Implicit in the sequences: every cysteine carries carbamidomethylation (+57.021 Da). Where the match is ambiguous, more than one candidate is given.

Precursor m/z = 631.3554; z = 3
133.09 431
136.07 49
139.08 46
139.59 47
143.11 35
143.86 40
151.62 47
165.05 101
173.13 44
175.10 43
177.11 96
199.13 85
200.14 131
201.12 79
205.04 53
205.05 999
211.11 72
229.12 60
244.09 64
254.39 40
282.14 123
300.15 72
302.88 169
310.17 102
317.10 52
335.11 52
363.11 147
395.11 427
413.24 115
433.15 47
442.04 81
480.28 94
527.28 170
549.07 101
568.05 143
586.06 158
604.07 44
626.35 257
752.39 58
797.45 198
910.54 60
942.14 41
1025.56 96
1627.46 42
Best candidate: (+42.01)-VSALNVLQDLGLFGLYK
Match probability: 90%
Modified residues: acetylation on the N-terminus | Calculated monoisotopic mass: 1891.0455 Da | Error: -0.6 ppm | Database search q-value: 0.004 | Organism: Mus musculus | Measured neutral mass: 1891.044 Da
Peaks accounted for: y2 310.17 | y4 480.28 | y7 797.45 | y8 910.54 | y9 1025.56 | b2 229.12 | b3 300.15 | b4 413.24 | b5 527.28 | b6 626.35 | b2-H2O 211.11 | b3-H2O 282.14 | a2 201.12 | imm. Y 136.07

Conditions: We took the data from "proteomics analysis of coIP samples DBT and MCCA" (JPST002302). Organism(s): Mus musculus. Co-immunoprecipitation proteomics from mouse hearts to examine interaction partners of BCKDH complex component DBT and of MCCA in wild type versus mitolnc-deficient mice. Specific antibody pull-downs are compared with IgG control pull-downs, with three biological replicates per group, each analysed as several runs. The sample: treatment: anti-DBT antibody pull-down. The digest was prepared with trypsin. Spectra from Q Exactive, fragmentation method HCD.